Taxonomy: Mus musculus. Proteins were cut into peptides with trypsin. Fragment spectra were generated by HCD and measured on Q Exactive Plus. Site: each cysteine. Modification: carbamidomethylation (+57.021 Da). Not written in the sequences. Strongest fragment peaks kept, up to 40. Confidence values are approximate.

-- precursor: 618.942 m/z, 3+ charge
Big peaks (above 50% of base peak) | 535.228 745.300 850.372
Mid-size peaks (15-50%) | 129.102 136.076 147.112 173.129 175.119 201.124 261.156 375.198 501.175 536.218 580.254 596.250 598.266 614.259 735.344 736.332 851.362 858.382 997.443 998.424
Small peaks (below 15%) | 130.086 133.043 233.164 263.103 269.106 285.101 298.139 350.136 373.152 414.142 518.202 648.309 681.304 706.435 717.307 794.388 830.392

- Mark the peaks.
  129.102  y1-H2O+
130.086  y1-NH3+
133.043  imm(C(cam))
147.112  y1+
173.129  int SL-CO
201.124  int SL
261.156  y2+
263.103  int FD
285.101  b2+
350.136  int FDS
373.152  b6++
375.198  y3+
414.142  b3+
501.175  b4+
518.202  y4-NH3+
535.228  y4+
596.250  b5-H2O+
614.259  b5+
648.309  y5+
681.304  b6-CH4SO+
717.307  a6+
735.344  y6+
745.300  b6+
794.388  b7-CH4SO+
830.392  a7+
850.372  y7+
858.382  b7+
997.443  y8+

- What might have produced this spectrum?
  M(ox)HESLMLFDSICNNK (high)

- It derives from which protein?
  Guanine nucleotide-binding protein G(o) subunit alpha (Gnao1, P18872), residues 244 to 258.